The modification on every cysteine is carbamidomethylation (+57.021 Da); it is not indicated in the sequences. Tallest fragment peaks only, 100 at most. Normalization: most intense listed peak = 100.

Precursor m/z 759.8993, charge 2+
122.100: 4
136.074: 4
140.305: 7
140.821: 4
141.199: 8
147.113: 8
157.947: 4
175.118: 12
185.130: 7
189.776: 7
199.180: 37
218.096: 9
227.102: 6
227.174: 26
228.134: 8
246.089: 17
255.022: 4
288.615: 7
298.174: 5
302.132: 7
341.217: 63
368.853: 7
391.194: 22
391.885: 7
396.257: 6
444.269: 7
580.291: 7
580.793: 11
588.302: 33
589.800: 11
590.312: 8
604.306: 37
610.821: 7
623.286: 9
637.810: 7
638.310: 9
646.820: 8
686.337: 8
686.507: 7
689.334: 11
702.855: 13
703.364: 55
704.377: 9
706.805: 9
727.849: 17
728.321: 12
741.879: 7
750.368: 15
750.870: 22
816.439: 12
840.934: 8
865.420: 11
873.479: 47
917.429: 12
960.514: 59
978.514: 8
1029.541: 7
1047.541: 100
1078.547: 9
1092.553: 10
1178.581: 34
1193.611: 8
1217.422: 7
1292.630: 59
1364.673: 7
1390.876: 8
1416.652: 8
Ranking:
- ILNMSSGIVNVSER | very high
Calculated monoisotopic mass: 1517.7872 Da | Matched intensity: 63% | Cleavages seen: 10 of 13 | Order not fixed by the main ion series: G7-I8, S12-E13
Assigned peaks: y(1) 175.118, y(3) 391.194, y(5) 604.306, y(6) 703.364, y(8) 873.479, y(9) 960.514, y(10) 1047.541, y(11) 1178.581, y(11)++ 589.800, y(12) 1292.630, y(12)++ 646.820, b(2) 227.174, b(3) 341.217, b(8) 816.439, b(10) 1029.541, y(6)-NH3 686.337, y(11)-H2O++ 580.793, y(12)-H2O++ 637.810, y(12)-NH3++ 638.310, a(2) 199.180, int(NM-CO) 218.096, int(LN) 228.134, int(NM) 246.089

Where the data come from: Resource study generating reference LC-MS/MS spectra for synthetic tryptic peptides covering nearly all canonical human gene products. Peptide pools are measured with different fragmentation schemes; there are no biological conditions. Conditions of this sample: run type: standard. Fragmentation was done with HCD. Sample: chemically synthesised peptides.